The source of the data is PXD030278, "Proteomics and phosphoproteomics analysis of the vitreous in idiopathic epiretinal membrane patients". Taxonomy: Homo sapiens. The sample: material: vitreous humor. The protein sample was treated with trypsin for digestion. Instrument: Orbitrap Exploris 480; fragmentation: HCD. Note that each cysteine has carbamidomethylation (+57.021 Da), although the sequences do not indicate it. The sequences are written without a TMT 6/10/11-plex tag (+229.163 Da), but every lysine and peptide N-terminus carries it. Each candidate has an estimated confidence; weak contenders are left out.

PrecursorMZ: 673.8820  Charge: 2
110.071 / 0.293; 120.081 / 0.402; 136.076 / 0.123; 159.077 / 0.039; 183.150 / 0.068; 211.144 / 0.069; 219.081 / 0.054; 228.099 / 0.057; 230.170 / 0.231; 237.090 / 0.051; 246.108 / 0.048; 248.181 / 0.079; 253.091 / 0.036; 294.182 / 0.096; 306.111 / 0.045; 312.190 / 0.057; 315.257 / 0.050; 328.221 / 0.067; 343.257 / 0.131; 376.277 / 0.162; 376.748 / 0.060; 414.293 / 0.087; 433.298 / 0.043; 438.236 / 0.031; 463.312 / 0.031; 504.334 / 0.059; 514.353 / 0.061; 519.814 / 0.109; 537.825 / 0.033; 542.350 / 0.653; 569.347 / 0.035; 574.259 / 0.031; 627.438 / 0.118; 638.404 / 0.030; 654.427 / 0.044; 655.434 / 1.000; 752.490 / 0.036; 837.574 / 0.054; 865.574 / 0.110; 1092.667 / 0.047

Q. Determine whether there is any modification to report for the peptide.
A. No reportable modification.

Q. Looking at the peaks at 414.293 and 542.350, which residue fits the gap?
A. Gap 128.057: glutamine (Q), residue mass 128.059.

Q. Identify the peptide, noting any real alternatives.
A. IAQLPLTGSMS
How sure: 99%

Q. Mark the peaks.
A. 655.434 (b4); 542.350 (b3); 230.170 (tag ion); 343.257 (b1); 627.438 (a4); 865.574 (b6); 414.293 (b2); 211.144 (int(LP)); 183.150 (int(LP-CO)); 514.353 (a3); 228.099 (int(TGS-H2O)); 219.081 (y2-H2O); 837.574 (a6); 237.090 (y2); 315.257 (a1); 246.108 (int(TGS)); 1092.667 (b9-H2O); 306.111 (y3-H2O); 159.077 (int(TG)); 752.490 (b5); 638.404 (b4-NH3)

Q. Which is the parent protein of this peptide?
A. Pigment epithelium-derived factor (SERPINF1, P36955), residues 263 to 273.

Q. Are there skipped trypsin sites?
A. There are none.